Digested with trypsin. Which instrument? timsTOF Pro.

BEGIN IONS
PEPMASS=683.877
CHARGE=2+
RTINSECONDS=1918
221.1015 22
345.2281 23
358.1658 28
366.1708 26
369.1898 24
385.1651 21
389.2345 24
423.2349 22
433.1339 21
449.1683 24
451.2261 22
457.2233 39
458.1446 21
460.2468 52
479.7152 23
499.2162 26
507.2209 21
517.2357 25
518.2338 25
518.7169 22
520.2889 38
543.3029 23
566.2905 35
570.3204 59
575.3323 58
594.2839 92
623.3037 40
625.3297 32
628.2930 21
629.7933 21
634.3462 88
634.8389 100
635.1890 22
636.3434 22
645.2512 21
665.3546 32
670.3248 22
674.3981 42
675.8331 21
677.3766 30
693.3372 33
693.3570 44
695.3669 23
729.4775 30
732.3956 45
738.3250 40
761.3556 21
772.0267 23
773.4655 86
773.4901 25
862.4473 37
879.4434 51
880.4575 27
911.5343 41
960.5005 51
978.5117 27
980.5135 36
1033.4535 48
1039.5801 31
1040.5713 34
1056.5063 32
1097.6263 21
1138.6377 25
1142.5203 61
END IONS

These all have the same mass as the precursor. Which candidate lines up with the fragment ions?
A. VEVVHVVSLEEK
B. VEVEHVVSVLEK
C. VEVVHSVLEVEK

B, that is, VEVEHVVSVLEK. For the b and y ions, the match counts are 4 for A, 13 for B and 4 for C.

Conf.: high
Assignments: y3 at 389.2345 | y5 at 575.3323 | y6 at 674.3981 | y7 at 773.4655 | y9 at 1039.5801 | y9^2+ at 520.2889 | y10 at 1138.6377 | y11^2+ at 634.3462 | b4 at 457.2233 | b5 at 594.2839 | b6 at 693.3570 | b8 at 879.4434 | b9 at 978.5117 | y11-18^2+ at 625.3297 | b9-18 at 960.5005 | a6 at 665.3546 | int VEH at 366.1708